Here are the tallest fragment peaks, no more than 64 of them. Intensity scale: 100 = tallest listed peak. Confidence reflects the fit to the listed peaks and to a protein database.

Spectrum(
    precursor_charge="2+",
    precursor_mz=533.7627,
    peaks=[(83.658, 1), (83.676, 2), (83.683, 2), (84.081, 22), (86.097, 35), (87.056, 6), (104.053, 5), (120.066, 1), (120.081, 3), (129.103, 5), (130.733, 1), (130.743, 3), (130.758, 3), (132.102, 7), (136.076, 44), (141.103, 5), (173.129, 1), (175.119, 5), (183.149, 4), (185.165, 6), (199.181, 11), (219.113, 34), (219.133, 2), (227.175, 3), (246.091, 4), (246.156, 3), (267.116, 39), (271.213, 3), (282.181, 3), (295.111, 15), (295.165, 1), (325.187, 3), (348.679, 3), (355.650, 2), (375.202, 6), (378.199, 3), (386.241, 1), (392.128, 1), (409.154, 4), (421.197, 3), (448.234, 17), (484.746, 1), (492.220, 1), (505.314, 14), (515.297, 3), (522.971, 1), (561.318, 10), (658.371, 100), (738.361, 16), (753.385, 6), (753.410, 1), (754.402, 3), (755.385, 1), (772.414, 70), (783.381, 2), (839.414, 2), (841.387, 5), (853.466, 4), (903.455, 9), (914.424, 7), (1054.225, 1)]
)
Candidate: YMNPIAMAR [confident]
Elemental formula: C46H75N13O12S2 | Precursor error: +0.8 ppm | Share of listed intensity explained: 65% | Observed mass: 1065.511 Da
Labelled peaks:
imm L/I 86.097
imm N 87.056
imm M 104.053
imm Y 136.076
y1+ 175.119
int. MN 246.091
y2+ 246.156
a2+ 267.116
int. PIA 282.181
b2+ 295.111
int. NPI 325.187
y7-NH3++ 378.199
b3-NH3+ 392.128
b3+ 409.154
y4+ 448.234
y5+ 561.318
y6+ 658.371
y7-NH3+ 755.385
y7+ 772.414
y8+ 903.455

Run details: In terms of species, the sample is from Homo sapiens. Experimental condition: material: leukemic blasts; clinical group: acute myeloid leukemia; extract: MHC class I peptides. Protease: none. Recorded on Q Exactive HF.